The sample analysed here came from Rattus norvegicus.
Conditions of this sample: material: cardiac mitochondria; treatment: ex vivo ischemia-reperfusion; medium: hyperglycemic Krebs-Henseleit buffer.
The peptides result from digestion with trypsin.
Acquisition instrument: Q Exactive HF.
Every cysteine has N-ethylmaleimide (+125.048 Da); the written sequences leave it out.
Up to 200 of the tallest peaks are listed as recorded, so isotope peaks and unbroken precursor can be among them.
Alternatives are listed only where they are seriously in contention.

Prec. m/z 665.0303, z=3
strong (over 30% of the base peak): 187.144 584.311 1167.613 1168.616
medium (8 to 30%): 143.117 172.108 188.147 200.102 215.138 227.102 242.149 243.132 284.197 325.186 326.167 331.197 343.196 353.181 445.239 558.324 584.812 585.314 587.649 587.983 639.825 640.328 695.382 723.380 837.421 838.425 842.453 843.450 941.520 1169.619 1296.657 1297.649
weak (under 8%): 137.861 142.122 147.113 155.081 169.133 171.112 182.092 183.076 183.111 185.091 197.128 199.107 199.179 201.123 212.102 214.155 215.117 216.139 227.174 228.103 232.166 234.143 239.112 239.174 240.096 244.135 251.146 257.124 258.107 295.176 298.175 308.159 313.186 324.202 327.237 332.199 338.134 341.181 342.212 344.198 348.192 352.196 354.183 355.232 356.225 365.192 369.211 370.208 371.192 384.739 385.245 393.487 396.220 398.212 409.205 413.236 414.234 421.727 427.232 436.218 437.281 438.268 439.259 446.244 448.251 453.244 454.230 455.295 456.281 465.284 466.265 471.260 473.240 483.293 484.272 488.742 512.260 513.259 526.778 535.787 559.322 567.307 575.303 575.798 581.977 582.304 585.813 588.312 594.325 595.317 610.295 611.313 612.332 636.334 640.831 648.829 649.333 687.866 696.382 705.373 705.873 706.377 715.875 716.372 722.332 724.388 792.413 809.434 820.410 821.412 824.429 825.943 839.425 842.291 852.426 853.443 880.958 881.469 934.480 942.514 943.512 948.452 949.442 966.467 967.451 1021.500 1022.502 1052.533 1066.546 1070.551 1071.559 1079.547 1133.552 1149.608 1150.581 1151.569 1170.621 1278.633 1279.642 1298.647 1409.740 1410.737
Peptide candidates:
* TLQAGLLEPEVFHLNPSK (prob. 0.99)
Modified residues: none | Elemental formula: C91H145N23O27 | Precursor mass error: +0.5 ppm | Intensity explained: 75% | Cleavages seen: 16 of 17 | From protein: Carnitine O-palmitoyltransferase 2, mitochondrial (Cpt2, P18886) | Position in protein: 165-182 | Measured neutral mass: 1992.069 Da | Residues whose order the peaks leave open: T1-L2
Labelled peaks: 143.12 (internal-GL-CO), 147.11 (y1), 171.11 (internal-GL), 172.11 (internal-QA-CO), 185.09 (internal-PS), 187.14 (a2), 188.15 (a2 isotope), 197.13 (b2-H2O), 199.11 (internal-EP-CO), 199.18 (internal-LL-CO), 200.10 (internal-QA), 212.10 (internal-NP), 214.16 (internal-LQ-CO), 215.14 (b2), 216.14 (b2 isotope), 227.10 (internal-EP), 227.17 (internal-LL), 228.10 (internal-EP isotope), 234.14 (y2), 242.15 (internal-LQ), 243.13 (internal-LE), 244.14 (internal-LE isotope), 257.12 (internal-QAG), 284.20 (internal-GLL), 313.19 (y3-H2O), 325.19 (b3-H2O), 326.17 (b3-NH3), 331.20 (y3), 332.20 (y3 isotope), 343.20 (b3), 344.20 (b3 isotope), 348.19 (y6++), 355.23 (internal-AGLL), 365.19 (internal-HLN), 370.21 (internal-LQAG), 396.22 (b4-H2O), 413.24 (internal-GLLE), 414.23 (b4), 421.73 (y7++), 427.23 (y4-H2O), 445.24 (y4), 446.24 (y4 isotope), 453.24 (b5-H2O), 454.23 (b5-NH3), 471.26 (b5), 473.24 (internal-PEVF), 512.26 (internal-FHLN), 513.26 (internal-FHLN isotope), 526.78 (y9-H2O++), 535.79 (y9++), 558.32 (y5), 559.32 (y5 isotope), 567.31 (b6-NH3), 575.30 (y10-H2O++), 575.80 (y10-NH3++), 584.31 (y10++), 584.81 (y10++ isotope), 585.31 (y10++ 2nd isotope), 585.81 (y10++ 3rd isotope), 610.30 (internal-PEVFH), 639.83 (y11-H2O++), 640.33 (y11-H2O++ isotope), 640.83 (y11-H2O++ 2nd isotope), 648.83 (y11++), 649.33 (y11++ isotope), 695.38 (y6), 696.38 (y6 isotope), 705.37 (y12++), 705.87 (y12++ isotope), 706.38 (y12++ 2nd isotope), 723.38 (internal-PEVFHL), 724.39 (internal-PEVFHL isotope), 809.43 (b8-NH3), 825.94 (y15++), 842.45 (y7), 843.45 (y7 isotope), 941.52 (y8), 1149.61 (y10-H2O), 1150.58 (y10-NH3), 1167.61 (y10), 1168.62 (y10 isotope), 1169.62 (y10 2nd isotope), 1170.62 (y10 3rd isotope), 1296.66 (y11), 1297.65 (y11 isotope), 1298.65 (y11 2nd isotope), 1409.74 (y12), 1410.74 (y12 isotope)